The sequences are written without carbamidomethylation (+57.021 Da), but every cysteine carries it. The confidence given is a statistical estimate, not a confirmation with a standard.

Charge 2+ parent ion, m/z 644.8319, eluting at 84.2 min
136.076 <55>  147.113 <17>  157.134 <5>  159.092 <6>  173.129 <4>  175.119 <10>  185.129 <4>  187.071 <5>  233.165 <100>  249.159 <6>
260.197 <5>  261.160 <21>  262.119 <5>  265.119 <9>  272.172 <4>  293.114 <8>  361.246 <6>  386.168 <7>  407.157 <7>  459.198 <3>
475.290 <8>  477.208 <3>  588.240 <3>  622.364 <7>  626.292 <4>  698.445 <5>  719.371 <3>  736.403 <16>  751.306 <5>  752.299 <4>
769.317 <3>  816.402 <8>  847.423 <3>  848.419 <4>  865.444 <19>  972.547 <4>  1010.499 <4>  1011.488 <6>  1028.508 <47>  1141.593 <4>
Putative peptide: FIYENFNTIK 0.99
Formula: C62H89N13O17
Calculated monoisotopic mass: 1287.6499 Da
Bond coverage: 9 of 9
Residues the ladder does not order: none
Assignments:
136.076 <55>[imm Y]  147.113 <17>[y1]  157.134 <5>[none]  159.092 <6>[none]  173.129 <4>[none]  175.119 <10>[none]  185.129 <4>[none]  187.071 <5>[none]  233.165 <100>[a2]  249.159 <6>[none]
260.197 <5>[y2]  261.160 <21>[b2]  262.119 <5>[NF internal]  265.119 <9>[YE-CO internal]  272.172 <4>[none]  293.114 <8>[YE internal]  361.246 <6>[y3]  386.168 <7>[none]  407.157 <7>[YEN internal]  459.198 <3>[none]
475.290 <8>[y4]  477.208 <3>[NFNT internal]  588.240 <3>[none]  622.364 <7>[y5]  626.292 <4>[none]  698.445 <5>[none]  719.371 <3>[y6-NH3]  736.403 <16>[y6]  751.306 <5>[none]  752.299 <4>[none]
769.317 <3>[none]  816.402 <8>[none]  847.423 <3>[none]  848.419 <4>[y7-NH3]  865.444 <19>[y7]  972.547 <4>[none]  1010.499 <4>[y8-H2O]  1011.488 <6>[y8-NH3]  1028.508 <47>[y8]  1141.593 <4>[y9]

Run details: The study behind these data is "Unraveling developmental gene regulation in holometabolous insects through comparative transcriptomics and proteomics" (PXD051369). Species of origin: Bombyx mori. Experimental condition: material: whole animal; time: egg, freshly laid (white); stage: egg. Proteolysis was carried out with trypsin. Run on Orbitrap Exploris 480, fragmented with HCD.